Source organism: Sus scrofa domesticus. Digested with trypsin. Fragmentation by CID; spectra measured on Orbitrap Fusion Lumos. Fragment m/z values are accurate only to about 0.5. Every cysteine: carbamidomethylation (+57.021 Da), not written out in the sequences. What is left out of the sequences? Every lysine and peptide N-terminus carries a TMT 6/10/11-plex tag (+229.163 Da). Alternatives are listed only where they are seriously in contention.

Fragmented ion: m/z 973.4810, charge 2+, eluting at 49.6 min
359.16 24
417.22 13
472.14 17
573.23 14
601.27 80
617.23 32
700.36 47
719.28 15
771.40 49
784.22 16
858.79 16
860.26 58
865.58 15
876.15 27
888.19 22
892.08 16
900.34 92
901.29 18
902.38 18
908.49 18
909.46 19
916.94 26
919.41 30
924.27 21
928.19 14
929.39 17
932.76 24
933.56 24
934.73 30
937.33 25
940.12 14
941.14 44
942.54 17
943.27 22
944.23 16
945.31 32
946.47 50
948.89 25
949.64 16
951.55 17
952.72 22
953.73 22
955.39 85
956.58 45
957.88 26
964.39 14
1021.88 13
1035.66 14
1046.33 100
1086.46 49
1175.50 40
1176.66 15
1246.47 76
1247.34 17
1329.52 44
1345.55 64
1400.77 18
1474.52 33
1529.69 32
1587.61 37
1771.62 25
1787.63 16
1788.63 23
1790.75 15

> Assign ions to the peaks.
417.22 y3, 617.23 y5, 860.26 y8, 1046.33 y10, 1175.50 y11, 1246.47 y12, 1345.55 y13, 1474.52 y14, 1587.61 y15, 359.16 b1, 472.14 b2, 601.27 b3, 700.36 b4, 771.40 b5, 900.34 b6, 1086.46 b8, 1329.52 b11, 1529.69 b13, 1771.62 b15, 573.23 a3, 929.39 a7, 964.39 parent-H2O(2+), 901.29 b6+i, 1176.66 y11+i, 1247.34 y12+i

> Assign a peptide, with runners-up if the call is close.
ELEVAEGEGGEAELER (99%)

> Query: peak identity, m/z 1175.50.
That's y11 at m/z 1175.50, in other words the last 11 residues (EGEGGEAELER), charge 1+.

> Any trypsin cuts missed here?
Missed cleavages: none.

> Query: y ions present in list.
y3, y5, y8, y10, y11, y12, y13, y14 and y15.

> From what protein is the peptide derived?
Hsp90 co-chaperone Cdc37 (CDC37, A0A8D0TK45), residues 70 to 85.